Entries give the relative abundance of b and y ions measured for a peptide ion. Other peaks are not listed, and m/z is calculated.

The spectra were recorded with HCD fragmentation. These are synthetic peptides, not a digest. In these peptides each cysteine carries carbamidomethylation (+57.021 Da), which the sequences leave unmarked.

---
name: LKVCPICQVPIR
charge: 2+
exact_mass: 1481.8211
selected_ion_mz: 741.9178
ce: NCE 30
productMz: [175.119,242.186,341.255,385.256,491.779,501.285,571.794,612.383,621.328,685.376,772.413,982.550,1098.580,1142.581,1241.649]
y: [8.0,26.0,20.0,15.0,11.0,11.0,17.0,3.0,3.0,19.0,14.0,100.0,3.0,63.0,54.0]
annotation: ["y1","b2","b3","y3","y8++","b4","y9++","y5","y10++","y11++","y6","y8","b9","y9","y10"]

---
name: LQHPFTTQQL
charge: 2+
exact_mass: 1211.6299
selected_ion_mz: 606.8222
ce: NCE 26
productMz: [132.102,242.150,260.160,362.692,379.209,388.219,413.216,477.246,486.251,489.267,541.275,590.314,623.330,724.378,825.425,834.436,953.484,971.495,1081.542,1099.553]
y: [10.0,53.0,44.0,3.0,47.0,6.0,4.0,45.0,13.0,6.0,56.0,6.0,22.0,37.0,42.0,13.0,100.0,6.0,20.0,3.0]
annotation: ["y1","b2","y2","b6++","b3","y3","b7++","b8++","y8++","y4","b9++","y5","b5","b6","b7","y7","b8","y8","b9","y9"]

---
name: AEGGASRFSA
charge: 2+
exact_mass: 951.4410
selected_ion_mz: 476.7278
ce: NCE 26
productMz: [177.087,201.087,258.108,315.130,319.666,348.177,376.688,386.167,432.204,441.209,480.257,567.289,629.300,638.326,695.347,752.369,776.369,863.401,881.411]
y: [4.0,47.0,5.0,2.0,1.0,1.0,3.0,1.0,2.0,2.0,3.0,15.0,2.0,7.0,10.0,100.0,2.0,3.0,2.0]
annotation: ["y2","b2","b3","b4","y6++","y7++","y8++","b5","b9++","y9++","y4","y5","b7","y6","y7","y8","b8","b9","y9"]

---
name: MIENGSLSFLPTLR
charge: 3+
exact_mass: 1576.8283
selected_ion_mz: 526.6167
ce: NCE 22
productMz: [175.119,243.655,245.132,300.197,486.303,599.388,632.271,745.355,746.456,832.387,833.488,979.455]
y: [4.0,6.0,6.0,6.0,100.0,11.0,3.0,4.0,7.0,9.0,5.0,20.0]
annotation: ["y1","y4++","b2","y5++","y4","y5","b6","b7","y6","b8","y7","b9"]

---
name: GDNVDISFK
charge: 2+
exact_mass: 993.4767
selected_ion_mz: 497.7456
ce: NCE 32
productMz: [147.113,173.056,287.099,294.181,381.213,386.167,494.297,501.194,609.324,708.393,822.436]
y: [25.0,33.0,25.0,31.0,67.0,3.0,48.0,1.0,100.0,34.0,33.0]
annotation: ["y1","b2","b3","y2","y3","b4","y4","b5","y5","y6","y7"]

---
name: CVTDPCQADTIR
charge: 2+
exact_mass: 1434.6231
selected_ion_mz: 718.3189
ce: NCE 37
productMz: [175.119,260.106,288.203,361.154,389.251,476.181,480.732,504.278,575.315,703.373,863.404,960.457,1075.484,1176.531]
y: [14.0,19.0,2.0,6.0,19.0,2.0,10.0,5.0,6.0,9.0,7.0,100.0,7.0,16.0]
annotation: ["y1","b2","y2","b3","y3","b4","y8++","y4","y5","y6","y7","y8","y9","y10"]

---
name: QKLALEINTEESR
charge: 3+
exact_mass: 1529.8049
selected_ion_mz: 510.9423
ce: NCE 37
productMz: [175.119,257.161,262.151,342.208,370.245,391.194,441.282,520.236,621.284,683.409,735.327,796.493,848.411,977.453]
y: [35.0,5.0,81.0,2.0,10.0,68.0,7.0,63.0,88.0,20.0,100.0,3.0,16.0,4.0]
annotation: ["y1","b2","y2","b6++","b3","y3","b4","y4","y5","b6","y6","b7","y7","y8"]

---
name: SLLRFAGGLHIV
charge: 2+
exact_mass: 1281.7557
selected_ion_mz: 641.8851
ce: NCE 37
productMz: [201.123,231.170,368.229,401.732,470.309,526.804,583.346,688.414,802.457,915.541,1052.600]
y: [3.0,5.0,5.0,2.0,3.0,20.0,1.0,1.0,21.0,100.0,9.0]
annotation: ["b2","y2","y3","b8++","b4","b10++","b11++","b6","b8","b9","b10"]

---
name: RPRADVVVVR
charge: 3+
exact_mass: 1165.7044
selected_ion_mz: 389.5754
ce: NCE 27
productMz: [175.119,205.635,236.666,241.153,254.161,274.187,298.667,348.201,373.256,397.735,447.269,457.283,472.324,496.804,505.809,571.393,686.420,757.457,794.463]
y: [24.0,4.0,1.0,1.0,3.0,6.0,100.0,6.0,24.0,18.0,37.0,2.0,20.0,15.0,38.0,50.0,2.0,3.0,1.0]
annotation: ["y1","b3++","y4++","b4++","b2","y2","b5++","b6++","y3","b7++","b8++","y8++","y4","b9++","y9++","y5","y6","y7","b7"]

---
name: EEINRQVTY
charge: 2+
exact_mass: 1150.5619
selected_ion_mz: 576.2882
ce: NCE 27
productMz: [182.081,259.092,283.129,382.197,385.693,435.227,485.751,642.321,666.357,770.379,780.400,869.448,893.484,970.495]
y: [58.0,30.0,100.0,4.0,11.0,10.0,12.0,9.0,8.0,24.0,37.0,91.0,40.0,31.0]
annotation: ["y1","b2","y2","y3","b6++","b7++","b8++","b5","y5","b6","y6","b7","y7","b8"]

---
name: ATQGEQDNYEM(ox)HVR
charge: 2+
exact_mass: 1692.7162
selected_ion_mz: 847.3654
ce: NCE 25
productMz: [173.092,175.119,274.187,301.151,358.172,411.246,487.215,558.282,604.262,615.273,668.783,687.324,697.294,730.300,761.323,811.847,844.343,850.388,964.431,1007.406,1079.458,1136.449,1207.516,1283.484,1336.559,1393.580,1420.543,1519.612]
y: [8.1,51.4,24.3,5.4,13.5,32.4,24.3,35.1,10.8,16.2,13.5,40.6,67.6,32.4,100.0,37.8,8.1,29.7,62.2,10.8,56.7,13.5,67.6,5.4,18.9,72.9,13.5,32.4]
annotation: ["b2","y1","y2","b3","b4","y3","b5","y4","y9++","b6","y10++","y5","y11++","b7","y12++","y13++","b8","y6","y7","b9","y8","b10","y9","b11","y10","y11","b12","b13"]

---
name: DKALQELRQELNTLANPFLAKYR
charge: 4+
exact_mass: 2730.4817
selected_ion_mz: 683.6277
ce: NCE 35
productMz: [175.119,244.129,269.161,315.166,325.703,338.182,399.237,428.250,447.763,466.277,477.772,480.260,504.785,513.942,537.314,540.303,541.801,551.637,556.309,575.316,593.325,596.846,606.323,613.330,645.358,645.681,647.369,650.398,662.865,683.053,685.352,704.391,719.886,726.067,760.933,768.753,770.410,797.467,806.448,826.952,830.127,862.471,894.520,919.492,1008.562]
y: [19.0,30.0,5.0,26.0,9.0,20.0,9.0,10.0,100.0,18.0,2.0,2.0,18.0,17.0,55.0,9.0,4.0,1.0,3.0,2.0,1.0,3.0,18.0,5.0,1.0,2.0,3.0,52.0,15.0,1.0,2.0,3.0,25.0,1.0,1.0,3.0,36.0,17.0,4.0,10.0,4.0,15.0,37.0,14.0,3.0]
annotation: ["y1","b2","y4++","b3","y5++","y2","y6++","b4","y7++","y3","b8++","b12+++","y8++","b13+++","y4","y9++","b9++","b14+++","b5","b15+++","y15+++","y10++","b10++","b16+++","y16+++","b17+++","y11++","y5","b11++","y17+++","b6","y12++","b12++","y18+++","y13++","y19+++","b13++","y6","y20+++","b14++","y21+++","b15++","y7","b16++","y8"]

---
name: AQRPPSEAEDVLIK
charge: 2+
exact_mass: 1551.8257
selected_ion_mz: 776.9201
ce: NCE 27
productMz: [147.113,260.197,356.204,373.281,472.349,541.249,587.376,590.783,599.322,647.325,703.867,766.384,787.456,966.464,1081.491,1180.559,1197.636,1293.643,1406.727]
y: [40.0,46.0,32.0,25.0,33.0,79.0,9.0,100.0,8.0,51.0,7.0,10.0,9.0,9.0,68.0,54.0,29.0,84.0,46.0]
annotation: ["y1","y2","b3","y3","y4","b10++","y5","b11++","y11++","b12++","b13++","b7","y7","b9","b10","b11","y11","b12","b13"]

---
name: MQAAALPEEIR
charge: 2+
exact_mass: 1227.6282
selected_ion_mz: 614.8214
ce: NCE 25
productMz: [175.119,260.106,288.203,331.143,402.181,417.246,473.218,485.272,549.301,586.302,643.341,756.425,827.462,898.499,969.536,1097.595]
y: [4.0,60.0,5.0,33.0,14.0,3.0,11.0,2.0,5.0,11.0,81.0,33.0,40.0,33.0,100.0,3.0]
annotation: ["y1","b2","y2","b3","b4","y3","b5","y9++","y10++","b6","y5","y6","y7","y8","y9","y10"]